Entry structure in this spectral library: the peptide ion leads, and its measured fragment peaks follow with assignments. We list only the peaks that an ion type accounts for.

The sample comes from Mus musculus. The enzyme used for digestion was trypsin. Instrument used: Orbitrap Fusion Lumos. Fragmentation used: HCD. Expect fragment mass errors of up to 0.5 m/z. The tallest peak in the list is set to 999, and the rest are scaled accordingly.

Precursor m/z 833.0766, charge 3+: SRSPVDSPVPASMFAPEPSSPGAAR
371.7	160	y8++
471.4	96	y5
484.8	449	y10++
520.5	130	y11++
547.4	116	b11++
642.3	144	b6
742.4	354	y8
765.5	201	b15++
925.5	375	b9
926.5	237	b9 M+1
968.5	999	y10
969.5	494	y10 M+1
1039.5	196	y11
1186.6	84	y12
1311.6	104	b13
1529.7	135	b15
1530.7	122	b15 M+1
Confidence in the match: 0.99